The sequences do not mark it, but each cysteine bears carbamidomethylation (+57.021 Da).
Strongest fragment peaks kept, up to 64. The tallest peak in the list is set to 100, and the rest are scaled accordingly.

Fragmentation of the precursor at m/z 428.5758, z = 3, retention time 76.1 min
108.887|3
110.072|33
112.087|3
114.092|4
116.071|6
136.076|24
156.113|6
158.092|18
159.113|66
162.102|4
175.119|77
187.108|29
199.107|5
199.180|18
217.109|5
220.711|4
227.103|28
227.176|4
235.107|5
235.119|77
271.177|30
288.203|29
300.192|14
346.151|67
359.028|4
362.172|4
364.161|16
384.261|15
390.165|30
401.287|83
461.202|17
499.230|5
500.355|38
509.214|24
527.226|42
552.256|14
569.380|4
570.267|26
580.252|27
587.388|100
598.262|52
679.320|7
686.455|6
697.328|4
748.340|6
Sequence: HPEYAVSVLLR (almost certain, 99%)
Formula: C59H94N16O16; Calculated monoisotopic mass: 1282.7034 Da; Intensity explained: 95%; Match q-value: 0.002; Measured neutral mass: 1282.706 Da; Residues the ladder does not order: H1-P2
Identified fragments: 175.119 is y1, 288.203 is y2, 401.287 is y3, 500.355 is y4, 587.388 is y5, 686.455 is y6, 235.119 is b2, 364.161 is b3, 527.226 is b4, 598.262 is b5, 697.328 is b6, 158.092 is y1-NH3, 271.177 is y2-NH3, 384.261 is y3-NH3, 569.380 is y5-H2O, 217.109 is b2-H2O, 346.151 is b3-H2O, 509.214 is b4-H2O, 580.252 is b5-H2O, 679.320 is b6-H2O, 499.230 is a4, 570.267 is a5, 159.113 is int(VS-CO), 187.108 is int(VS), 199.107 is int(PE-CO), 199.180 is int(LL-CO), 227.103 is int(PE), 227.176 is int(LL), 235.107 is int(YA), 300.192 is int(SVL), 390.165 is int(PEY), 461.202 is int(PEYA), 110.072 is Imm-H, 112.087 is Imm-R-NH3, 136.076 is Imm-Y

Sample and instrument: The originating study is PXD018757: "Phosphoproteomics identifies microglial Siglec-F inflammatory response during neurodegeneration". Organism: Mus musculus. The sample: method: TMT labelled, phosphopeptide enrichment, LC-MS/MS. The peptides result from digestion with trypsin. Fragmented using HCD.